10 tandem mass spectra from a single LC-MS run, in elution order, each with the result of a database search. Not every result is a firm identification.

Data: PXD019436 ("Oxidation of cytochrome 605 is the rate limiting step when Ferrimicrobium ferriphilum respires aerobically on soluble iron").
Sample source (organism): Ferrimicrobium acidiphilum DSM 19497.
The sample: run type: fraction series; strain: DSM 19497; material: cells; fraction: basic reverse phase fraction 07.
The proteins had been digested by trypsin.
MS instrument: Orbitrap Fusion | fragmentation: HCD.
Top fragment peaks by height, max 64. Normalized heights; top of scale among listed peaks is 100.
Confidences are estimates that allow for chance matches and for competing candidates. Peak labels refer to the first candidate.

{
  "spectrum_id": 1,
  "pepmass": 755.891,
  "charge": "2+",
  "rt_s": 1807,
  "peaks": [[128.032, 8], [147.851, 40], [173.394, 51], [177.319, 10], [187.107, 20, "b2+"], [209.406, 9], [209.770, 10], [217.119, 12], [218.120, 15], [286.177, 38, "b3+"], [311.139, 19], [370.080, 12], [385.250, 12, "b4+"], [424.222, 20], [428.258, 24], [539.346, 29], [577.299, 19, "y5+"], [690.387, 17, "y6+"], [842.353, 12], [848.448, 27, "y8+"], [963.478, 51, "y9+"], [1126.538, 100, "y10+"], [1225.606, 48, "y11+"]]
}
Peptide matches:
1. SVVVYDSALTETAR | confident

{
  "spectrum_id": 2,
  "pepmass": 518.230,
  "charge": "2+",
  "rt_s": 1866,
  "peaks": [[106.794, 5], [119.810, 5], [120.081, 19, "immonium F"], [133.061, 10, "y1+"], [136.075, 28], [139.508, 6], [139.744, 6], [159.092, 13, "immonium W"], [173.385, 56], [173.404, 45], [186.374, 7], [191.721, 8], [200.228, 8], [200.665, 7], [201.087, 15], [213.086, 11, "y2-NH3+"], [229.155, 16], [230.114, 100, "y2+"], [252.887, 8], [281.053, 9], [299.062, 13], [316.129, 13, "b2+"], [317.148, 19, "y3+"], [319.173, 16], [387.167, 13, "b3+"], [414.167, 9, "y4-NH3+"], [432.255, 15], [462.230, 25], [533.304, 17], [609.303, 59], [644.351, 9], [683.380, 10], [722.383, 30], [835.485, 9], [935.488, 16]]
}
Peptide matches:
1. WEAAFNSPN | confident

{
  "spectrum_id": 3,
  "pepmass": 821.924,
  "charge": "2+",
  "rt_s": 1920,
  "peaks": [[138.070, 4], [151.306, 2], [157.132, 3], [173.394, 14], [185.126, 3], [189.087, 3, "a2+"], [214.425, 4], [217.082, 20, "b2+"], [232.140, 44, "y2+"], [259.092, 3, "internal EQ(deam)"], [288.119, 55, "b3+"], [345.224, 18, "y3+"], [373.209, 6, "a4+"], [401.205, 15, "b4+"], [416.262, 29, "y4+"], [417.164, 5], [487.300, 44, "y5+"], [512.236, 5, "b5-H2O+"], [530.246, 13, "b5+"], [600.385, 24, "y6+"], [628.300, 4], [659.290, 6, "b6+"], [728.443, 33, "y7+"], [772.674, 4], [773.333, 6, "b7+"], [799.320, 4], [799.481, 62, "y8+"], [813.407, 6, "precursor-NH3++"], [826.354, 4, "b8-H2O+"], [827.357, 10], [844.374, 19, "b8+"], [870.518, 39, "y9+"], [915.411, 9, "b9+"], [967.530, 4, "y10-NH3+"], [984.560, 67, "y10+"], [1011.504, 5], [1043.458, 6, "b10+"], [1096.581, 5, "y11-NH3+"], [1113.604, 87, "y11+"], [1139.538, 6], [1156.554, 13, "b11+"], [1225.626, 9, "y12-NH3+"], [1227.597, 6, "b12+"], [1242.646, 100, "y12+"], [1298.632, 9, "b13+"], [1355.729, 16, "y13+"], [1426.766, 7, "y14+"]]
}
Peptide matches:
1. SEALEQ(deam)NAAQIAAIGR | confident

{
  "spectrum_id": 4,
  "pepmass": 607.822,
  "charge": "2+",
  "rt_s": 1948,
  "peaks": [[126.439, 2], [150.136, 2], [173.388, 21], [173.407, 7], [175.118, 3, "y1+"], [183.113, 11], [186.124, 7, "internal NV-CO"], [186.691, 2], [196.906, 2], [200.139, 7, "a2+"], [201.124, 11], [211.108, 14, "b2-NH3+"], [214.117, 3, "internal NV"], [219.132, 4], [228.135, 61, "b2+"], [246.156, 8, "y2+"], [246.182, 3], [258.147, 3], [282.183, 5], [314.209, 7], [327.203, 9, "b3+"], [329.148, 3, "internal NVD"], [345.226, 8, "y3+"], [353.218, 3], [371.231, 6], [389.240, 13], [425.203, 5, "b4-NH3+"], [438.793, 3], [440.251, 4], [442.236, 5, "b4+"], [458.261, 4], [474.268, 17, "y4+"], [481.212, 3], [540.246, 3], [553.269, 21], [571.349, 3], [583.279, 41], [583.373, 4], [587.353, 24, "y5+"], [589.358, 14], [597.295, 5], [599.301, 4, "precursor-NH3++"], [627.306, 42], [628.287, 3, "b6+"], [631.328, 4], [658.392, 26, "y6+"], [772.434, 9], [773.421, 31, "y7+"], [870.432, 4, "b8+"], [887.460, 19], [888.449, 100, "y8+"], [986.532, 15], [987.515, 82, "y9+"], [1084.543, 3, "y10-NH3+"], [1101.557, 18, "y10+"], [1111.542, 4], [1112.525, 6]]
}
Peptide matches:
1. LNVDN(deam)ALQ(deam)VAR | confident

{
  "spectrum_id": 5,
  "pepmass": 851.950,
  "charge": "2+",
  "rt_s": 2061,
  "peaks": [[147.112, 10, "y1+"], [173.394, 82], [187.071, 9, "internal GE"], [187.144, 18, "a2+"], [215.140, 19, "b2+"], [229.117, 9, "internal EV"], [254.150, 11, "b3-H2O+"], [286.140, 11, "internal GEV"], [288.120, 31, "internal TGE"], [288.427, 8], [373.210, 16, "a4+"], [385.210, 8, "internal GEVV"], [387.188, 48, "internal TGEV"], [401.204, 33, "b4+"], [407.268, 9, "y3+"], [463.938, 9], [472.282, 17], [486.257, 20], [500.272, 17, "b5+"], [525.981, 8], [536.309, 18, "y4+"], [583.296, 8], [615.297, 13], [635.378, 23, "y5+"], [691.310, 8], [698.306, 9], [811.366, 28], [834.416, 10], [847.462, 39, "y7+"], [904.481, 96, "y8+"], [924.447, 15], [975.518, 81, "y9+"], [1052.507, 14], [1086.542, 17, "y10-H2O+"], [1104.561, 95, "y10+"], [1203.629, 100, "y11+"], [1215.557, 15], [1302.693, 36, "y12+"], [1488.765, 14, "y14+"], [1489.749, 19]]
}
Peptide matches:
1. ITGEVVEAGPDVEFIK | confident

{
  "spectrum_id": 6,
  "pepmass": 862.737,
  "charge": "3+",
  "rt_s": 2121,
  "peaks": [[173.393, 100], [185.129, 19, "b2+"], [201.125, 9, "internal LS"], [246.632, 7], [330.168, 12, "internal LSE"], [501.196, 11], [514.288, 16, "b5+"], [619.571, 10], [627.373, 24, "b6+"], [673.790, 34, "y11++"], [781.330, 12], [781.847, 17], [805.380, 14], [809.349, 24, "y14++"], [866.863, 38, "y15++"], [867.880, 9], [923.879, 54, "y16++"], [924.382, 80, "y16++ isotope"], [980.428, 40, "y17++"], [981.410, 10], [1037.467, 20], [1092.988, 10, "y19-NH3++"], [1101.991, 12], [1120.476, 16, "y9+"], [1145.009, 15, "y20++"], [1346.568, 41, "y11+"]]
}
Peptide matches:
1. LALSELINN(deam)GVDPESDEGQ(deam)QHYR | tentative
2. LALSELINN(deam)GVDPESDEGQQ(deam)HYR | tentative
Localization is not certain.

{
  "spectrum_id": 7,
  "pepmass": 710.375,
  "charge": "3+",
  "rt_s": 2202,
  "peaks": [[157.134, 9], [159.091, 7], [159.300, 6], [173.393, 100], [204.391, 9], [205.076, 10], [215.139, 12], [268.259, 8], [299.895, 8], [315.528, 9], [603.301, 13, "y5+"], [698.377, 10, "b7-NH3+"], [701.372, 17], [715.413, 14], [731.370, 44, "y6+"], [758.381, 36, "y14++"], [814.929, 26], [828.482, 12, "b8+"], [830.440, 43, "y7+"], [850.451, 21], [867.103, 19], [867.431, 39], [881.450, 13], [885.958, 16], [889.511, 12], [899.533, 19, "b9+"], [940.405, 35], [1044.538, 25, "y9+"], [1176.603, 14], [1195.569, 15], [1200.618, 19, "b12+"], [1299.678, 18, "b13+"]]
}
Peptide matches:
1. KLGDVTTLAN(deam)ADVVQEIADR | fairly confident

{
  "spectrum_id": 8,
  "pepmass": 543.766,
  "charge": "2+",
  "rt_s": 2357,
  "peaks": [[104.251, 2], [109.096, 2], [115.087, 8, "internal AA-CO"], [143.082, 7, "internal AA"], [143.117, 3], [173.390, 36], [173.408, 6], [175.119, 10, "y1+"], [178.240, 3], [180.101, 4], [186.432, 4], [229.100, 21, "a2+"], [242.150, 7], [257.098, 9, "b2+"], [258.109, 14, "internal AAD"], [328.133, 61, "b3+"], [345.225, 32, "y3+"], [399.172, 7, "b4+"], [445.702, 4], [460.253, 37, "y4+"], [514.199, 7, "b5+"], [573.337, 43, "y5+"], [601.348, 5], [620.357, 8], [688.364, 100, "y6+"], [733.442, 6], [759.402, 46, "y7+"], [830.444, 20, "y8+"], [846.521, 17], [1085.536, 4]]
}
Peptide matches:
1. C(pyrocam)IAADIDGIR | leaning

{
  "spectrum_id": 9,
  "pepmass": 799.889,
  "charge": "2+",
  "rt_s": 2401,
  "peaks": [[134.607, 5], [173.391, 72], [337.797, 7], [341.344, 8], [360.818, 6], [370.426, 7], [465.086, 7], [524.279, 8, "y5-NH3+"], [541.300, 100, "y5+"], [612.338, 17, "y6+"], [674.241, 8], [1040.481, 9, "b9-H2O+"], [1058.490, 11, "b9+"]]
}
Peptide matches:
1. VDEDWQITAPPNTL | tentative

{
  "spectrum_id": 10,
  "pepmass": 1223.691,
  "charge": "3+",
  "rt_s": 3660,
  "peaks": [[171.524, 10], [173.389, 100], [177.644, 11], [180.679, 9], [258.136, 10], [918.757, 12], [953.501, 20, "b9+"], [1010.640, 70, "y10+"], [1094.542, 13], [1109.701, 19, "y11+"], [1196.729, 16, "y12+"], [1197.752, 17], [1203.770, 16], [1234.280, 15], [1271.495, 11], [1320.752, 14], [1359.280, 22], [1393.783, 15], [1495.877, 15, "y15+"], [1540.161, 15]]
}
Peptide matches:
1. TQPDAVEVLPGVLPDQITTVVDAISVPLIAGGLITR at M+1 | tentative